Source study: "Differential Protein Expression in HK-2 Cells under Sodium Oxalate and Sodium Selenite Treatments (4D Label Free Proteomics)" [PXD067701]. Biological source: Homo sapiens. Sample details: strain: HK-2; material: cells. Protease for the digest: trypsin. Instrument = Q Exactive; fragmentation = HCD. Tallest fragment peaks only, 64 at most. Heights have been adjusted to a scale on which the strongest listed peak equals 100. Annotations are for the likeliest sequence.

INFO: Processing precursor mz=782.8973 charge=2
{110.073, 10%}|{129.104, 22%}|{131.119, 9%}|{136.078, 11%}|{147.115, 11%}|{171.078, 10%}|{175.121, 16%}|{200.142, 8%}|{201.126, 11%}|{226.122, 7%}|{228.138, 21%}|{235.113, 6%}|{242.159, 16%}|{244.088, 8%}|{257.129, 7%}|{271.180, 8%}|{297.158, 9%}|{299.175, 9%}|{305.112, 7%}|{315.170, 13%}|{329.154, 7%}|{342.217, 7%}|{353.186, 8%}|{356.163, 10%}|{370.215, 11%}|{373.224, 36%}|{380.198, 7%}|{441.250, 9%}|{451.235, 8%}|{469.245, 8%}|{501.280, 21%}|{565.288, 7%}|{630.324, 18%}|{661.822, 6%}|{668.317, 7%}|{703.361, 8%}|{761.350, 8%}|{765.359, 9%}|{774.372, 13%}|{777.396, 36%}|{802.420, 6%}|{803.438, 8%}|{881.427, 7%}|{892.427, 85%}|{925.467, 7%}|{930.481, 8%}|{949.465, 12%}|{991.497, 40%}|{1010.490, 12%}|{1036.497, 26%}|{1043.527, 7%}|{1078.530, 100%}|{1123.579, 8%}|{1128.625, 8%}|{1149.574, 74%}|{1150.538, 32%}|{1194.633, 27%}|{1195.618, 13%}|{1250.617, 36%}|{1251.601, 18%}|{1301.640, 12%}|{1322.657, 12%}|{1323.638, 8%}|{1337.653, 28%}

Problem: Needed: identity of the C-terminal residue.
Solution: Arginine, i.e. R.

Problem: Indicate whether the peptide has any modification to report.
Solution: None.

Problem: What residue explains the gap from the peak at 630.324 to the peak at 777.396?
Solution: The interval measures 147.072 and matches phenylalanine (F), residue mass 147.068.

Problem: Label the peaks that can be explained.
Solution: y1 175.121; y3 373.224; y4 501.280; y5 630.324; y6 777.396; y7 892.427; y8 991.497; y9 1078.530; y10 1149.574; y11 1250.617; y12 1337.653; b3 228.138; b4 315.170; b4-H2O 297.158; b6-H2O 469.245; a3 200.142; parent-NH3²⁺ 774.372; int. IS 201.126; int. QP 226.122

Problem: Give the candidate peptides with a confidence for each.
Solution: GGISTASVDFEQPTR, probability 99%